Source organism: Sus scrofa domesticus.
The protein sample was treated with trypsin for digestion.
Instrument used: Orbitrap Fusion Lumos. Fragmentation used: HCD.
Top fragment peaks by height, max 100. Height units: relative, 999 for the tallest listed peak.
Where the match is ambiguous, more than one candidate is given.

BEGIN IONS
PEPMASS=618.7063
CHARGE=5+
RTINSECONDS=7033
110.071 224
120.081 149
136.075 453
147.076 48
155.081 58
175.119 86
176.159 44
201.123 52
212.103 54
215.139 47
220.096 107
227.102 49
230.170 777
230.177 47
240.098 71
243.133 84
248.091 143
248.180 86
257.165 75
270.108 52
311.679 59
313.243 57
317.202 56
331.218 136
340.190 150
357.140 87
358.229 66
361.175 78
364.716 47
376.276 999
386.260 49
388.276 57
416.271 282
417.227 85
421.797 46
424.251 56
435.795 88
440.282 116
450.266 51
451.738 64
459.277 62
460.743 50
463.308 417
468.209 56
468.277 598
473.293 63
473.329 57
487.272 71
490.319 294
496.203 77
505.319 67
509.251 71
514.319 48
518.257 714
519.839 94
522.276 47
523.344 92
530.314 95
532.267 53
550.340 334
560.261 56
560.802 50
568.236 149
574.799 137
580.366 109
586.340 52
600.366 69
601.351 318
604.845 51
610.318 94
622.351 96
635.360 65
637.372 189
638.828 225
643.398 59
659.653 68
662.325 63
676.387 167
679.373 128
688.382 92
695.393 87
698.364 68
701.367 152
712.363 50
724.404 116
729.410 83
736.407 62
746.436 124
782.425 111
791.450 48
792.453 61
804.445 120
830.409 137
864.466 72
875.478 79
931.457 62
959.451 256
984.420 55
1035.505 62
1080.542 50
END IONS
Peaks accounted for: y1 +K(tmt) (376.276), y2 +S (463.308), y3 +S (550.340), y4 +S (637.372), y5 +S (724.404), b1 +(tmt)-T (331.218), b2 +H (468.277), b4 +PG (622.351), b4²⁺ (311.679), b5 +G (679.373), b5²⁺ (340.190), b7²⁺ +PG (417.227), b8²⁺ +S (460.743), b9 +D (1035.505), b9²⁺ (518.257), b10²⁺ +L (574.799), b11²⁺ +A (610.318), b12²⁺ +G (638.828), b13²⁺ +F (712.363), b18³⁺ (659.653), b2-H2O (450.266), b8-H2O²⁺ (451.738), b9-H2O²⁺ (509.251), a2 (440.282), internal-PG (155.081), internal-PGG (212.103), internal-PE (227.102), internal-PDG (270.108), internal-PGSD (357.140), internal-PDGPE (496.203), imm. H (110.071), imm. F (120.081), imm. Y (136.075), cleaved tag (230.170)
Hits:
  (tmt)-THPGGPGSDLAGFFHPDGPEYSSSSK(tmt) - secure, 99%
Modified residues: a TMT 6/10/11-plex tag on the N-terminus and a TMT 6/10/11-plex tag on K26; Chemical formula: C132[13C]8H203N33[15N]2O44; Calculated monoisotopic mass: 3088.4932 Da; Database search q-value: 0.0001; Precursor neutral mass: 3088.495 Da